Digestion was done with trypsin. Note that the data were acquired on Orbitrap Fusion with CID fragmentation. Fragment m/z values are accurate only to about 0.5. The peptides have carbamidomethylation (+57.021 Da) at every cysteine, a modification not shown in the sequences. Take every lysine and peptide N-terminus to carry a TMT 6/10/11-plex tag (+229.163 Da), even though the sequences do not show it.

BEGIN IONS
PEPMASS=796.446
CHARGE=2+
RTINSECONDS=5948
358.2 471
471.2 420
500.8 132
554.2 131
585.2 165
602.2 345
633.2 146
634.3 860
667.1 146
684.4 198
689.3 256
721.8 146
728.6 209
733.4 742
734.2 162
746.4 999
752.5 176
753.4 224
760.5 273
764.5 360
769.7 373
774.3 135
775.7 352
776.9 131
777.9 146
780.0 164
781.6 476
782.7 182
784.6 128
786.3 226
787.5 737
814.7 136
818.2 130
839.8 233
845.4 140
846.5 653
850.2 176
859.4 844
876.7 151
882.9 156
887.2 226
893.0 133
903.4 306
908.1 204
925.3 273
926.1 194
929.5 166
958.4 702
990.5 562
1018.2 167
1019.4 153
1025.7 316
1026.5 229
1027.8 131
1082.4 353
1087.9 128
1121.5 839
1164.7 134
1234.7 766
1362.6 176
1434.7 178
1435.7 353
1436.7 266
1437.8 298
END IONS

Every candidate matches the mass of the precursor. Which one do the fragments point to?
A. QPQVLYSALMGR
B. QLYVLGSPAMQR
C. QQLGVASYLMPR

Option B. b and y ions that find a matching peak: 4 for A, 15 for B and 3 for C.

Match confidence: confident
Identified fragments:
y5 602.2
y6 689.3
y7 746.4
y8 859.4
y9 958.4
y10 1121.5
y11 1234.7
b1 358.2
b2 471.2
b3 634.3
b4 733.4
b5 846.5
b6 903.4
b7 990.5
y5-NH3 585.2
precursor-H2O++ 787.5